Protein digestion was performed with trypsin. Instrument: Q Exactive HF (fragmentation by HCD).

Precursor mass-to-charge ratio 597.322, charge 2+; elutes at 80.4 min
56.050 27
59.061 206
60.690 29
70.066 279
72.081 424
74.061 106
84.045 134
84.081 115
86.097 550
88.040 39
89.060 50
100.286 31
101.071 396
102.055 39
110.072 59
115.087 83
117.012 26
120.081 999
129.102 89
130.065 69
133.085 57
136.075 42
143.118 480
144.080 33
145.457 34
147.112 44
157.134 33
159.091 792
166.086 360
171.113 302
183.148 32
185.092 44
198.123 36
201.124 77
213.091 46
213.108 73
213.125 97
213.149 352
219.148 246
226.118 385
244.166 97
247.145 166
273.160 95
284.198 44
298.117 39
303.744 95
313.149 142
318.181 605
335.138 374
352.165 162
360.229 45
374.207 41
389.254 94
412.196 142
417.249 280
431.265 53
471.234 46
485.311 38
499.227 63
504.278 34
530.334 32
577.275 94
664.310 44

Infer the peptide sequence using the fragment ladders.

With a charge of 2+, the precursor at m/z 597.322 amounts to 1192.629 Da as a neutral molecule.

y series from the C-terminal end, starting value H2O + H+ (19.018):
y1 166.086: +147.068 = F
y2 352.165: +186.079 = W
y4 577.275: +225.110 = possibly P + Q (order not shown)
y5 664.310: +87.035 = S
From the last y ion up to MH+: 529.33 = a stretch that the mass alone does not identify

From the N-terminus, the b series, with one proton (1.007) as its origin:
b2 171.113: +170.106 = possibly A + V, or G + L/I (order not shown)
b3 318.181: +147.068 = F
b4 417.249: +99.068 = V
b5 530.334: +113.085 = L/I

Partial sequence: {170.106}FVLS{225.110}WF. Mass does not tell L from I, so L stands for either.

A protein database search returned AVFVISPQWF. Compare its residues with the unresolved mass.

170.106 Da is AV, whose residues add up to 170.106.
225.110 Da is PQ, whose residues add up to 225.111.
Total: 1192.628 Da calculated, 1192.629 Da from the precursor.

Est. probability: 99%
Peak identities: {"Imm-P": 70.066, "Imm-V": 72.081, "Imm-Q-NH3": 84.045, "Imm-L/I": 86.097, "Imm-Q": 101.071, "Imm-F": 120.081, "a2": 143.118, "Imm-W": 159.091, "y1": 166.086, "b2": 171.113, "int. SP": 185.092, "int. PQ-CO": 198.123, "int. IS": 201.124, "int. VF-CO": 219.148, "int. PQ": 226.118, "int. VF": 247.145, "int. SPQ": 313.149, "b3": 318.181, "y2": 352.165, "int. FVI": 360.229, "a4": 389.254, "int. PQW": 412.196, "b4": 417.249, "int. SPQW": 499.227, "b5": 530.334, "y4": 577.275, "y5": 664.310}